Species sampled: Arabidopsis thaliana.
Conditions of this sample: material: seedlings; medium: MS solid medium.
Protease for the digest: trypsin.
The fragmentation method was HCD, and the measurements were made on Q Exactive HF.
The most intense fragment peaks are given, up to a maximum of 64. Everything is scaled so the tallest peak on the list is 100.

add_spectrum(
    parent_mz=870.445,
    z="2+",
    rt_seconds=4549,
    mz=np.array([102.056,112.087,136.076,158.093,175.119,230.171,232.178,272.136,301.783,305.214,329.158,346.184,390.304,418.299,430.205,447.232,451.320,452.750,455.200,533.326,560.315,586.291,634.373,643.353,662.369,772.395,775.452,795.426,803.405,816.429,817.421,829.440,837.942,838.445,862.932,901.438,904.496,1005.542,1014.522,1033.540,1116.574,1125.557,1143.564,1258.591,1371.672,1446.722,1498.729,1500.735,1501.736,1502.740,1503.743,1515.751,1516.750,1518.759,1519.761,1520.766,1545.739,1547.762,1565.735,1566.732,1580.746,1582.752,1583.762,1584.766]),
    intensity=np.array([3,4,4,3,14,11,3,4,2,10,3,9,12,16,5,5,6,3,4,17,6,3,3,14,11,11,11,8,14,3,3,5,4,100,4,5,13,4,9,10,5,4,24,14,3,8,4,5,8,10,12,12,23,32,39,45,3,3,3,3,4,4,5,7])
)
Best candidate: [TMTpro]-IDELEEM[Oxidation]LTGNR
Confidence: high, 99%
Modifications: a TMTpro tag on the N-terminus and oxidation on M7; Order not fixed by the main ion series: G10-N11
Labelled peaks:
mz,ion
838.445,precursor-CH4SO^2
1143.564,y10-CH4SO
533.326,b2
418.299,b1
1258.591,y11-CH4SO
175.119,y1
643.353,y6-CH4SO
904.496,b5
390.304,a1
772.395,y7-CH4SO
775.452,b4
662.369,b3
1033.540,b6
305.214,whole tag
1014.522,y9-CH4SO
346.184,y3
560.315,y5
430.205,y4-NH3
447.232,y4
901.438,y8-CH4SO
1116.574,b7-CH4SO
272.136,y2-NH3
1005.542,a6
112.087,R-NH3 immonium
102.056,E immonium
329.158,y3-NH3
1547.762,b11-H2O
158.093,y1-NH3
634.373,a3